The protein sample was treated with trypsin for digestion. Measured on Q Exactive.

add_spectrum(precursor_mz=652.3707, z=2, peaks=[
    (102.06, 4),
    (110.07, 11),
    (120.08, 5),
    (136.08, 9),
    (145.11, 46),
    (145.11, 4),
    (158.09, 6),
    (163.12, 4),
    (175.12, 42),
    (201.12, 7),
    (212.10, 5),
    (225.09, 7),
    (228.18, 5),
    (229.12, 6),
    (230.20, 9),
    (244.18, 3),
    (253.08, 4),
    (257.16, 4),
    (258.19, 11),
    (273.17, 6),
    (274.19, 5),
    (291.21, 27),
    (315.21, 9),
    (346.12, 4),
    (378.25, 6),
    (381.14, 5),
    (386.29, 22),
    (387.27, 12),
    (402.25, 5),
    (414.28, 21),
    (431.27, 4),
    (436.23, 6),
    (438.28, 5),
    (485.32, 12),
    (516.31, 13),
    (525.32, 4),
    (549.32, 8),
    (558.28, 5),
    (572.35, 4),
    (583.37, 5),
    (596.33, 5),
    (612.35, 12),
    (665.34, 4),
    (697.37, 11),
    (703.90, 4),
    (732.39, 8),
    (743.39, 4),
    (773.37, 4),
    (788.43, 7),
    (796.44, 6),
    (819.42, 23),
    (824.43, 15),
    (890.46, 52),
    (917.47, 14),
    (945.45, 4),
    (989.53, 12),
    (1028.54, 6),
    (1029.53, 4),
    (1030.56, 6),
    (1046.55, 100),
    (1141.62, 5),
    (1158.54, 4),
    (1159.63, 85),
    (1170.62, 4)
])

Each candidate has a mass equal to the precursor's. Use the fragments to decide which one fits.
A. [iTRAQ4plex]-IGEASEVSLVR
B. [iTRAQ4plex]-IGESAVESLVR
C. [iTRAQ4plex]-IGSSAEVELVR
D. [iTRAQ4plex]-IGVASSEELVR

D fits best. For the b and y ions, the match counts are 9 for A, 9 for B, 12 for C and 17 for D.

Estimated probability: 99%
Interpreted peaks:
immonium E: 102.06
intact tag: 145.11
y1-NH3: 158.09
y1: 175.12
a1: 230.20
y2-NH3: 257.16
b1: 258.19
y2: 274.19
b2: 315.21
int SEE: 346.12
a3: 386.29
y3: 387.27
b3: 414.28
b4: 485.32
y4: 516.31
b5: 572.35
y6: 732.39
b7: 788.43
y7: 819.42
y8: 890.46
b8: 917.47
y9: 989.53
y10-H2O: 1028.54
b9: 1030.56
y10: 1046.55